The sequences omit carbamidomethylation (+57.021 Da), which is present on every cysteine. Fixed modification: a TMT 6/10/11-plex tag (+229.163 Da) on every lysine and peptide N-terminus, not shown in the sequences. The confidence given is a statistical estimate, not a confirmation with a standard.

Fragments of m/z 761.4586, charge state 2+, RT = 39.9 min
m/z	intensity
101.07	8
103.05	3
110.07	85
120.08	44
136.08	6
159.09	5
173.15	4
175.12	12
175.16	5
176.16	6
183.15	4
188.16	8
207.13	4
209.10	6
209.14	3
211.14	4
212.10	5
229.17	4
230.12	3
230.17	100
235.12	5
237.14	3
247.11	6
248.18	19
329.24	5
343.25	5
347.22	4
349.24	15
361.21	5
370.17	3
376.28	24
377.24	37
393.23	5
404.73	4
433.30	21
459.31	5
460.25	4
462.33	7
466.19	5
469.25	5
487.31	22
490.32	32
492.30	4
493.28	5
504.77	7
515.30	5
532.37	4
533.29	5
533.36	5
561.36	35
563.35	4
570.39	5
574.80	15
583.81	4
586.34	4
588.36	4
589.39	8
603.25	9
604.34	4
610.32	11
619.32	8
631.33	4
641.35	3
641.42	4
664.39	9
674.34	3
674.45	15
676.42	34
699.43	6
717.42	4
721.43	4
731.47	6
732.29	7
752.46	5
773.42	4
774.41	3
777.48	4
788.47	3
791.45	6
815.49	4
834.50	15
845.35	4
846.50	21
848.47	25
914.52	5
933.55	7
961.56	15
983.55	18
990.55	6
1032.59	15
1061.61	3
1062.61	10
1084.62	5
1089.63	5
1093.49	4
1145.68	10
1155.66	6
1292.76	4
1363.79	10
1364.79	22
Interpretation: FLALGDSGVGK
Estimated probability: 99%
Next best: none
Modifications: only the fixed ones
Molecular formula: C64[13C]8H118N14[15N]2O19
Monoisotopic mass: 1520.8968 Da
Precursor mass error: +3.8 ppm
Cleavages seen: 10 of 10
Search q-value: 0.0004
Fragment ions: y1 +K = 376.28 | y2 +G = 433.30 | y3 +V = 532.37 | y4 +G = 589.39 | y5 +S = 676.42 | y6 +D = 791.45 | y7 +G = 848.47 | y8 +L = 961.56 | y9 +A = 1032.59 | y10 +L = 1145.68 | b1 +F = 377.24 | b2 +L = 490.32 | b3 +A = 561.36 | b4 +L = 674.45 | b5 +G = 731.47 | b6 +D = 846.50 | b8 +SG = 990.55 | b9 +V = 1089.63 | a1 = 349.24 | a2 = 462.33 | prec-H2O^2 = 752.46 | immonium F = 120.08 | tag ion = 230.17

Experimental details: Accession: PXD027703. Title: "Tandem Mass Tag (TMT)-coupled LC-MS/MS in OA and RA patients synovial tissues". The specimen is from Homo sapiens. Experimental condition: run type: fraction series; material: synovial tissue; mixed groups: rheumatoid arthritis pools and osteoarthritis pools; extract: high pH reversed-phase peptide fraction. Cleavage enzyme: trypsin. Mass spectrometer Q Exactive, fragmentation HCD.